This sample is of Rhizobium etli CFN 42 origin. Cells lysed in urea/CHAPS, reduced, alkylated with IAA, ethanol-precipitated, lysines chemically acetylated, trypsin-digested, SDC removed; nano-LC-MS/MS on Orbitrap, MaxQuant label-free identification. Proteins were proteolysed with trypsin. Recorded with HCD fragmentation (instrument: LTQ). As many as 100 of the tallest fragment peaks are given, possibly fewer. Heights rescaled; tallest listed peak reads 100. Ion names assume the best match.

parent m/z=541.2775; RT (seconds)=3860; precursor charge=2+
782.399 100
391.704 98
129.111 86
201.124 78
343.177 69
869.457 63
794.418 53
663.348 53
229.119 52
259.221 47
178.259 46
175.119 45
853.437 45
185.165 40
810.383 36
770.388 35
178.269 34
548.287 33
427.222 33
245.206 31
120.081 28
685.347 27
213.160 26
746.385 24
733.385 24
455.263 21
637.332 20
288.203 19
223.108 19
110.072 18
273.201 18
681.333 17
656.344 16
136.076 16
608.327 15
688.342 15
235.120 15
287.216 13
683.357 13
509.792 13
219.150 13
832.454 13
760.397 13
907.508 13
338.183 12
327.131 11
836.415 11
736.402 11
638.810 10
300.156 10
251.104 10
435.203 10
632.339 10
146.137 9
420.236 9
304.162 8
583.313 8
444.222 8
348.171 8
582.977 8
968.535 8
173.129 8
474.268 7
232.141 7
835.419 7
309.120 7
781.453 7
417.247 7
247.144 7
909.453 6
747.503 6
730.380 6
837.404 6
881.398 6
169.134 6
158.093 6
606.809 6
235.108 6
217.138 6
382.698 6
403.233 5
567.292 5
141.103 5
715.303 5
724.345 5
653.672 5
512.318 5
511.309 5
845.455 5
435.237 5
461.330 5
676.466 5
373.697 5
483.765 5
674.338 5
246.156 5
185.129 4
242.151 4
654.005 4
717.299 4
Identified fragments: y1 175.12, y2 304.16, y3 417.25, y4 548.29, y5 685.35, y5^2 343.18, y6 782.40, y6^2 391.70, y7 853.44, y7^2 427.22, y8^2 483.77, b2 229.12, b3 300.16, y1-17 158.09, y6-18^2 382.70, y7-18 835.42, y7-17 836.42, a2 201.12, imm. H 110.07
Peptide: DIAPHMIER
Posterior probability: 99%
Modifications: none
Precursor mass error: +1.7 ppm
Bond coverage: 8 of 8
Protein match: Probable ribitol 2-dehydrogenase protein (RHE_PE00178, Q2K0H1)
Protein's organism: Rhizobium etli
Neutral mass: 1080.540 Da
Residues whose order the peaks leave open: none